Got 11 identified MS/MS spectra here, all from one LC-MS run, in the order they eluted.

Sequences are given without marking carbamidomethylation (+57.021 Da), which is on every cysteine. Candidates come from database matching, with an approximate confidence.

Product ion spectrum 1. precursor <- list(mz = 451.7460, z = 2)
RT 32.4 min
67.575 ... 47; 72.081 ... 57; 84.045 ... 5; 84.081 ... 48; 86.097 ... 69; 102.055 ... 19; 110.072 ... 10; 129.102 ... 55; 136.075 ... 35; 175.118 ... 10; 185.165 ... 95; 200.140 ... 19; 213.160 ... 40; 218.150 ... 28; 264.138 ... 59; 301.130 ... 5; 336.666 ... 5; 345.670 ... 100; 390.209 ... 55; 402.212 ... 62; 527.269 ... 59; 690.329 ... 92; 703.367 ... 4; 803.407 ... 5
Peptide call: VLYHSQR
Estimated probability: 99%
Annotation: [(175.118, "y1"), (390.209, "y3"), (527.269, "y4"), (264.138, "y4^2+"), (690.329, "y5"), (345.670, "y5^2+"), (803.407, "y6"), (402.212, "y6^2+"), (213.160, "b2"), (336.666, "y5-H2O^2+"), (185.165, "a2"), (301.130, "int(YH)"), (72.081, "Imm-V"), (84.045, "Imm-Q-NH3"), (86.097, "Imm-L/I"), (110.072, "Imm-H"), (136.075, "Imm-Y")]

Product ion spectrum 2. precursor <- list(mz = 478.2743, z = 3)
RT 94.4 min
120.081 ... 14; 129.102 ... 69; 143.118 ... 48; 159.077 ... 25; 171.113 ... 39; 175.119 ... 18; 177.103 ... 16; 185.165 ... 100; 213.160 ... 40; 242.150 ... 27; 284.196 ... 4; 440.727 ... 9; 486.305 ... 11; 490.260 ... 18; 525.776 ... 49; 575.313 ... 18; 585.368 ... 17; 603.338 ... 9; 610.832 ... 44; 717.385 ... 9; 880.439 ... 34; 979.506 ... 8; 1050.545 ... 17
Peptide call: VLAVAVYNHYKR
Estimated probability: 99%
Annotation: [(175.119, "y1"), (603.338, "y4"), (717.385, "y5"), (880.439, "y6"), (440.727, "y6^2+"), (979.506, "y7"), (490.260, "y7^2+"), (1050.545, "y8"), (525.776, "y8^2+"), (575.313, "y9^2+"), (610.832, "y10^2+"), (213.160, "b2"), (284.196, "b3"), (185.165, "a2"), (143.118, "int(AV-CO)"), (171.113, "int(AV)"), (242.150, "int(AVA)")]

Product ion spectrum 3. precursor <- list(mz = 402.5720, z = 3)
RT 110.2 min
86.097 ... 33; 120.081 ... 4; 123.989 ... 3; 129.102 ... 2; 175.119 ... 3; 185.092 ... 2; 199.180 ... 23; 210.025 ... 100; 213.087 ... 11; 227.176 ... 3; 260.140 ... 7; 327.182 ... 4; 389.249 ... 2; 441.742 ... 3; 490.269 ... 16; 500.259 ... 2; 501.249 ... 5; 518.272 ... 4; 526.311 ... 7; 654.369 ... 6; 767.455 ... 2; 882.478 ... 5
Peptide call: LIPDIQHTIR
Estimated probability: 99%
Annotation: [(175.119, "y1"), (389.249, "y3"), (526.311, "y4"), (654.369, "y5"), (767.455, "y6"), (882.478, "y7"), (441.742, "y7^2+"), (490.269, "y8^2+"), (327.182, "y8^3+"), (227.176, "b2"), (199.180, "a2"), (185.092, "int(PD-CO)"), (213.087, "int(PD)"), (86.097, "Imm-L/I")]

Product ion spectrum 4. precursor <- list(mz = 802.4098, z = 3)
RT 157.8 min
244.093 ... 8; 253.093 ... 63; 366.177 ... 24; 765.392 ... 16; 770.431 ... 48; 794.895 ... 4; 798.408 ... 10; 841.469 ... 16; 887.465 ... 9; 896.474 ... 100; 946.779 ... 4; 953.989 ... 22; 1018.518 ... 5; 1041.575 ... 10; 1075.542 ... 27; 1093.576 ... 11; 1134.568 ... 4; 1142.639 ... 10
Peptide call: VGVNEDPVTGSAHTSLAPLWAQR
Estimated probability: 90%
Annotation: [(770.431, "y6"), (841.469, "y7"), (1041.575, "y9"), (1142.639, "y10"), (798.408, "y15^2+"), (896.474, "y17^2+"), (953.989, "y18^2+"), (1018.518, "y19^2+"), (1075.542, "y20^2+"), (887.465, "y17-H2O^2+"), (244.093, "int(NE)")]

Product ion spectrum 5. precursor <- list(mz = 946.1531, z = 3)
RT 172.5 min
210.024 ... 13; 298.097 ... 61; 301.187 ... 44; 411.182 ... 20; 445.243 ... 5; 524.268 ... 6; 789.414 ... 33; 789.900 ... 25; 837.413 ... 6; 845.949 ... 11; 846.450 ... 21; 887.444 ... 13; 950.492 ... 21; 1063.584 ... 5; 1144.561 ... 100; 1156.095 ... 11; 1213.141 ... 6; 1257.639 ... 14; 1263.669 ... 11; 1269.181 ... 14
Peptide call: HCIIGANALIAEGKDIPDGSLVM[Oxidation]GSPGK
Estimated probability: 90%
Annotation: [(301.187, "y3"), (445.243, "y5"), (887.444, "y18^2+"), (298.097, "b2"), (411.182, "b3"), (524.268, "b4"), (837.413, "b8"), (950.492, "b9"), (1063.584, "b10"), (1263.669, "b12")]

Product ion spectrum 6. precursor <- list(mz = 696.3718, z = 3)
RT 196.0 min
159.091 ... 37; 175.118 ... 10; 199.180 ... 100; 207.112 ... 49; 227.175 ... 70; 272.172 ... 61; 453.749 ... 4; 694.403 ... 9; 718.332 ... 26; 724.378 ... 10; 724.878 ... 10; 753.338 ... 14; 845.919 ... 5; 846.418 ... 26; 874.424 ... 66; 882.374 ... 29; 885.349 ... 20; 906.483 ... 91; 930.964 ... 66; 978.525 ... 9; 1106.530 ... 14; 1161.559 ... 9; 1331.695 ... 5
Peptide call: ILLGGNTSGLDSLKWMEPR
Estimated probability: 99%
Annotation: [(175.118, "y1"), (272.172, "y2"), (718.332, "y5"), (846.418, "y6"), (1161.559, "y9"), (845.919, "y15^2+"), (874.424, "y16^2+"), (930.964, "y17^2+"), (227.175, "b2"), (199.180, "a2"), (159.091, "Imm-W")]

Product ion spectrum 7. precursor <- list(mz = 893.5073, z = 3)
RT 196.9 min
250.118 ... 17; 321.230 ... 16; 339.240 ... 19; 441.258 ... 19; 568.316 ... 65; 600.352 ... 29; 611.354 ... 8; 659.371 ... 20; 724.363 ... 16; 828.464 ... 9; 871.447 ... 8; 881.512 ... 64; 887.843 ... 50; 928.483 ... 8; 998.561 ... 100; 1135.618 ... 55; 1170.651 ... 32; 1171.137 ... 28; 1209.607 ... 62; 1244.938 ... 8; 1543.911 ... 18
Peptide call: KPLPHLLATTNMILHGIEVPSQIR
Estimated probability: 90%
Annotation: [(600.352, "y5"), (828.464, "y7"), (998.561, "y9"), (1135.618, "y10"), (568.316, "y10^2+"), (1170.651, "y21^2+"), (339.240, "b3"), (659.371, "b12^2+"), (1543.911, "b14"), (321.230, "b3-H2O"), (887.843, "prec-NH3^3+")]

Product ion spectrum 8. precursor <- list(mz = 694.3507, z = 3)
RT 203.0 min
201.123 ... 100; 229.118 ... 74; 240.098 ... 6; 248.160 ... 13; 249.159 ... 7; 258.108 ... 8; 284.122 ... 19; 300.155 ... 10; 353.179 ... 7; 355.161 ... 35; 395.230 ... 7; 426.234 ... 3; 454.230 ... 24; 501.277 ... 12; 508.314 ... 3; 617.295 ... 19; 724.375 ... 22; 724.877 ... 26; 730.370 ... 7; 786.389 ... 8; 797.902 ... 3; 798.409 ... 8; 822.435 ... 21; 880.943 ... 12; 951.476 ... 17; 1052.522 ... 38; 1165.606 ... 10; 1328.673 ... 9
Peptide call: DLAPGEAVYITEEGQLFTK
Estimated probability: 99%
Annotation: [(248.160, "y2"), (395.230, "y3"), (508.314, "y4"), (822.435, "y7"), (951.476, "y8"), (1052.522, "y9"), (1165.606, "y10"), (1328.673, "y11"), (229.118, "b2"), (300.155, "b3"), (454.230, "b5"), (201.123, "a2"), (426.234, "a5"), (240.098, "int(GEA-H2O)"), (258.108, "int(GEA)"), (284.122, "int(PGE)"), (355.161, "int(APGE)"), (617.295, "int(PGEAVY)")]

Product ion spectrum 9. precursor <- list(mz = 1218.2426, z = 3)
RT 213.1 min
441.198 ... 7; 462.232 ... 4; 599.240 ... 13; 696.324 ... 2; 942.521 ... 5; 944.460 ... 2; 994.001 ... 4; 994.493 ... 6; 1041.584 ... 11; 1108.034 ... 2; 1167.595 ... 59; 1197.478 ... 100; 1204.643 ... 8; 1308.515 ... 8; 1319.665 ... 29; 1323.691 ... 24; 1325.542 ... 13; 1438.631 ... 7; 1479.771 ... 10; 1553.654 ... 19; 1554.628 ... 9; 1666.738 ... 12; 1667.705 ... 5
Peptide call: GAARPGFSVVVYDPDLDQVIDLQPCEDAYASER
Estimated probability: 90%
Annotation: [(462.232, "y4"), (696.324, "y6"), (1197.478, "y10"), (599.240, "y10^2+"), (1325.542, "y11"), (1438.631, "y12"), (1553.654, "y13"), (1666.738, "y14"), (942.521, "b10"), (1041.584, "b11"), (1204.643, "b12"), (1319.665, "b13"), (944.460, "b18^2+"), (994.001, "b19^2+"), (1108.034, "b21^2+"), (1308.515, "y11-NH3"), (441.198, "int(DPDL)")]

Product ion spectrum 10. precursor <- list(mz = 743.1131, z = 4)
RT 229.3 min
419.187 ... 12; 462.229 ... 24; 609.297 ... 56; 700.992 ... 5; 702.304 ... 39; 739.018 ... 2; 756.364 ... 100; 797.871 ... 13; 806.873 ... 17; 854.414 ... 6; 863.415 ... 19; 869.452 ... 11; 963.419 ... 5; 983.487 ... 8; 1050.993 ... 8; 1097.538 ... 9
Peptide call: MMRPGEPPTKDAAETLFNNLFFSAER
Estimated probability: 90%
Annotation: [(462.229, "y4"), (609.297, "y5"), (756.364, "y6"), (869.452, "y7"), (983.487, "y8"), (1097.538, "y9"), (419.187, "b3"), (702.304, "b6"), (806.873, "b15^2+"), (863.415, "b16^2+"), (1050.993, "b19^2+"), (700.992, "b19^3+"), (797.871, "b15-H2O^2+"), (854.414, "b16-H2O^2+")]

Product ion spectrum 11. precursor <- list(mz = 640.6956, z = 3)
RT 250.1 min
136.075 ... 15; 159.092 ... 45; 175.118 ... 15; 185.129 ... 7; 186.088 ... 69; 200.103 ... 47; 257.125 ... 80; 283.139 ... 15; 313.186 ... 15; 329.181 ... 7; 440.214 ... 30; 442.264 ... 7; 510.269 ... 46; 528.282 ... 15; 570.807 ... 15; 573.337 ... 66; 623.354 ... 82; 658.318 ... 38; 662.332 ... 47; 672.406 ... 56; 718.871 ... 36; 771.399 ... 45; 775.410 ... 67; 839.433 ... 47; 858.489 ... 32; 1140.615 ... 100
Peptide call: NAALPLSLPGQWVGEVLR
Estimated probability: 90%
Annotation: [(175.118, "y1"), (573.337, "y5"), (672.406, "y6"), (858.489, "y7"), (1140.615, "y10"), (570.807, "y10^2+"), (186.088, "b2"), (257.125, "b3"), (185.129, "int(AL)"), (283.139, "int(PGQ)"), (159.092, "Imm-W")]

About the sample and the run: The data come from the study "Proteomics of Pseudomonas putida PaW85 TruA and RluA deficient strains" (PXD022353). Sample: Pseudomonas putida KT2440. Sample conditions: strain: PaW85 (KT2440 isogenic); material: whole cells; genotype: truA deletion; medium: M9 glucose + casamino acids; time: mid-log phase. Digestion protease: trypsin. The data come from LTQ Orbitrap XL.